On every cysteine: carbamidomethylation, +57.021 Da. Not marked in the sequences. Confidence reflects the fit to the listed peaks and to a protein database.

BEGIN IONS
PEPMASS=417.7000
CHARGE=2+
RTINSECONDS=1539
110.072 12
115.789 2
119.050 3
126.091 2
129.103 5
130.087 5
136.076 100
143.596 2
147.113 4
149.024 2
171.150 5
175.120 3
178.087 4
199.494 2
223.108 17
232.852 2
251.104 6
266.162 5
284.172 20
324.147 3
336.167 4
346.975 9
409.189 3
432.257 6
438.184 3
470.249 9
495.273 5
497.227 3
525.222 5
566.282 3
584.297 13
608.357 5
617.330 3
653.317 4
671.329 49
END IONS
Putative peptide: YSNWHK - firm, 99%
Chemical formula: C39H51N11O10 | Theoretical neutral mass: 833.3820 Da | Error: +4.1 ppm | Matched intensity: 81% | Protein's organism: Homo sapiens
Annotated peaks:
imm. Y 136.076
y5 671.329
y2 284.172
a2 223.108
y4 584.297
imm. H 110.072
y3 470.249
b2 251.104
y1-NH3 130.087
y2-H2O 266.162
int. SNWH 525.222
y1-H2O 129.103
y1 147.113
y5-H2O 653.317
y5²⁺ 336.167
precursor-NH3²⁺ 409.189
y4-H2O 566.282
int. WH 324.147

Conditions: The sample was sourced from Homo sapiens. The data were collected using HCD fragmentation.